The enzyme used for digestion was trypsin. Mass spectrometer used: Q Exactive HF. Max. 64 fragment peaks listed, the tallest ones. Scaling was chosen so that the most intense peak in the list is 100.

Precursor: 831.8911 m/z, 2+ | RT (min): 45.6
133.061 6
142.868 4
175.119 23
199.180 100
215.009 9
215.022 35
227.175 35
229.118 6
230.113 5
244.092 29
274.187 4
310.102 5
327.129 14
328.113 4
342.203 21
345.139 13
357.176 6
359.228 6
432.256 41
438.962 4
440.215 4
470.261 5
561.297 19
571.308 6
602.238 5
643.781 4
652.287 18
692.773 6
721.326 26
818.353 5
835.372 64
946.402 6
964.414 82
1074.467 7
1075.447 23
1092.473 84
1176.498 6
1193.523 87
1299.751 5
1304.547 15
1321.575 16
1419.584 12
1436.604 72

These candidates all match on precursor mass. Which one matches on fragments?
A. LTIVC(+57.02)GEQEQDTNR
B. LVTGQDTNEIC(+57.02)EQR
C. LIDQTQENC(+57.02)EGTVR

Answer: C

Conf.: very strong, 99%
Peak annotations: y1 (175.119); a2 (199.180); b2 (227.175); int. ID (229.118); int. QT (230.113); int. DQ (244.092); y2 (274.187); int. DQT-H2O (327.129); b3 (342.203); int. DQT (345.139); int. IDQ (357.176); y4 (432.256); b4 (470.261); y5 (561.297); b5 (571.308); y11-H2O(2+) (652.287); y6 (721.326); y7 (835.372); y8-H2O (946.402); y8 (964.414); y9-H2O (1074.467); y9-NH3 (1075.447); y9 (1092.473); y10-NH3 (1176.498); y10 (1193.523); y11-NH3 (1304.547); y11 (1321.575); y12-NH3 (1419.584); y12 (1436.604)